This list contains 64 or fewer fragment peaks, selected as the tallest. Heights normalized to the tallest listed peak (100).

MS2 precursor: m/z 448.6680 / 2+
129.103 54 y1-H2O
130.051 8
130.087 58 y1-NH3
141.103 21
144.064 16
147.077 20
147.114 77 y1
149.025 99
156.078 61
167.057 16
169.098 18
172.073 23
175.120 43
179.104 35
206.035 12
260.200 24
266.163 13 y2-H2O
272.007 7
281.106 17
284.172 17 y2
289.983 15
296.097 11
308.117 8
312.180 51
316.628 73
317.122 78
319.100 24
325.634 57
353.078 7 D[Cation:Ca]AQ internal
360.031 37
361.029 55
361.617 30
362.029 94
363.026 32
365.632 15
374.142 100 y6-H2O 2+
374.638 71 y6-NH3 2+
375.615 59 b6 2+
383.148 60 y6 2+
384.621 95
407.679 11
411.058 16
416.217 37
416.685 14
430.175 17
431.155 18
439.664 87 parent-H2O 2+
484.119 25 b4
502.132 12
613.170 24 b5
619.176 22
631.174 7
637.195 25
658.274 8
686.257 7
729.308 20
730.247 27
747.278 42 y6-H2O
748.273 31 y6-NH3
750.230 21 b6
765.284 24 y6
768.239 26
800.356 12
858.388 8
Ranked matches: {"MDAQEHK with a calcium ion in place of two protons (+37.947 Da); the site is not settled": 0.90}
Source protein: Beta-crystallin B1 (CRYBB1, P53674)
Taxon: Homo sapiens

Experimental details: The material is from Homo sapiens. Sample details: material: lens fiber cells; extract: urea-insoluble fraction. Enzyme used for proteolysis: trypsin. Fragmentation was carried out by HCD, with Q Exactive as the instrument.